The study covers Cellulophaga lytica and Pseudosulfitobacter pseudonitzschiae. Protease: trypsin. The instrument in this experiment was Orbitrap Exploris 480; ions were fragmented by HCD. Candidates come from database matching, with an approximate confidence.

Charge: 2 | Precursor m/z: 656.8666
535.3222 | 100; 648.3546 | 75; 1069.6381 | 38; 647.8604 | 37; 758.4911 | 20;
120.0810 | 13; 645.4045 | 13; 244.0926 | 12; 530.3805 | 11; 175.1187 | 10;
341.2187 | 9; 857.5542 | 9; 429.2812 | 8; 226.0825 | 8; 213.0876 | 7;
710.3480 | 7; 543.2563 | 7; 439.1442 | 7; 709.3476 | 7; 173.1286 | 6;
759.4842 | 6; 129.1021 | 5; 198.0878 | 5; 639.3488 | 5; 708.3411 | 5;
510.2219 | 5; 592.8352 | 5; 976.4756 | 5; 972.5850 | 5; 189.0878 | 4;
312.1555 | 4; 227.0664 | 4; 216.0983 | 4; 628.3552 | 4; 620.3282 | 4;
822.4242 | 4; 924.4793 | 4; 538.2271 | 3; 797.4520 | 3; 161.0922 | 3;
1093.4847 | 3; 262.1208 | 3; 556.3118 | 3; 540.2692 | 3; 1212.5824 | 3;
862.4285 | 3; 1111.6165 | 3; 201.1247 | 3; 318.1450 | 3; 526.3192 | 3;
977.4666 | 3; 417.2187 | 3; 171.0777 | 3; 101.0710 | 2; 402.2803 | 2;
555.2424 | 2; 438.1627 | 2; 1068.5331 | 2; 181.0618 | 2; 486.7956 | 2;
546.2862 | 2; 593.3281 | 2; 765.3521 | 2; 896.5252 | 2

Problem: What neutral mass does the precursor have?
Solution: Take the m/z, subtract 1.00728, multiply what remains by 2, and you get 1311.719 Da.

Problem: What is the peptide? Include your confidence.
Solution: {"QDPDVIDKVKR": 0.99}

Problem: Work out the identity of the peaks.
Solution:
a1: 101.07
y1: 175.12
int. DP: 213.09
a2: 216.10
b2-H2O: 226.08
b2-NH3: 227.07
b2: 244.09
int. PDV: 312.16
y3: 402.28
y7^2: 429.28
b4-H2O: 438.16
b4-NH3: 439.14
y8^2: 486.80
y9-H2O^2: 526.32
y4: 530.38
y9^2: 535.32
int. PDVID: 540.27
b5: 555.24
y10^2: 592.84
y5: 645.40
precursor-H2O^2: 647.86
precursor-NH3^2: 648.35
y6: 758.49
y7: 857.55
y8: 972.59
y9: 1069.64
Likely interfering peptide: SINTVDNVKPPK (2+, m/z 656.37): b2 201.12, y3 341.22, y7 797.45, y8 896.53, y10 1111.62